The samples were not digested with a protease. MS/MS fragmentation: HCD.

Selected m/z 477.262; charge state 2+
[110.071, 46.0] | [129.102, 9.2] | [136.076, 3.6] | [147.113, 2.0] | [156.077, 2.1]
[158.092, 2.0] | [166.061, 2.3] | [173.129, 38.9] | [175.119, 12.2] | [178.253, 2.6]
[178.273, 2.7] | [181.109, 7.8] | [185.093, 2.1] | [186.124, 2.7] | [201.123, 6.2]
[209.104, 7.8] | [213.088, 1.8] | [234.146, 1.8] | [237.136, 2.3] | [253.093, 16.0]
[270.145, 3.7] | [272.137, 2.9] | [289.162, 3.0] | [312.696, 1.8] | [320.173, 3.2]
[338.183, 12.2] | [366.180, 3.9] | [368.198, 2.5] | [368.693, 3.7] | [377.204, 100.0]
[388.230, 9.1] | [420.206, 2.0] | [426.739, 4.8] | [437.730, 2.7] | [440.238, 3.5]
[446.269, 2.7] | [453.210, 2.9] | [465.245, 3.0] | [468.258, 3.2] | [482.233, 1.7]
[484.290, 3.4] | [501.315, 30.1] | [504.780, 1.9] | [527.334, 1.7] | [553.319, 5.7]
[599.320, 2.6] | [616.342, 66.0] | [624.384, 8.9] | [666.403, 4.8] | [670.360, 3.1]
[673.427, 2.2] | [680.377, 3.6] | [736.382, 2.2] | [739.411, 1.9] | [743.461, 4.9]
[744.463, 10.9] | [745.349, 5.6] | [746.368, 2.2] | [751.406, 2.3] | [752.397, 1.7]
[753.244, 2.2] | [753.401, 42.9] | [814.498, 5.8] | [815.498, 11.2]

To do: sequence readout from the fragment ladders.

The precursor ion at m/z 477.262 carries charge 2+, so its neutral mass is 952.509 Da.

The y series is read from the C-terminus and starts from water plus a proton (19.018):
y1 175.119: +156.101 = R
y2 289.162: +114.043 = N
y3 388.230: +99.068 = V
y4 501.315: +113.085 = L/I
y5 616.342: +115.027 = D
y6 753.401: +137.059 = H
Whole peptide (MH+) minus the last y ion: 200.12 = possibly L/I + S, or T + V (order not shown)

The b series goes from the N-terminus, and its starting value is a proton (1.007):
b2 201.123: +200.116 = possibly L/I + S, or T + V (order not shown)
b3 338.183: +137.060 = H
b4 453.210: +115.027 = D

So far the sequence reads [gap 200.116]HDLVNR, with masses in place of the unread parts. Leu and Ile weigh the same, so both are written L.

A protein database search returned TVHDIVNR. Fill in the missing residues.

TV accounts for the 200.116 gap (calc. 200.116).
Peptide mass: 952.509 Da (calculated).

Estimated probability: 0.99
Peak assignments: 175.119 -> y1 | 289.162 -> y2 | 388.230 -> y3 | 501.315 -> y4 | 616.342 -> y5 | 753.401 -> y6 | 377.204 -> y6++ | 426.739 -> y7++ | 201.123 -> b2 | 338.183 -> b3 | 453.210 -> b4 | 158.092 -> y1-NH3 | 272.137 -> y2-NH3 | 484.290 -> y4-NH3 | 599.320 -> y5-NH3 | 736.382 -> y6-NH3 | 368.198 -> y6-H2O++ | 368.693 -> y6-NH3++ | 320.173 -> b3-H2O | 173.129 -> a2 | 468.258 -> p-H2O++ | 237.136 -> internal-VH | 253.093 -> internal-HD | 366.180 -> internal-HDI | 465.245 -> internal-VHDI | 110.071 -> imm. H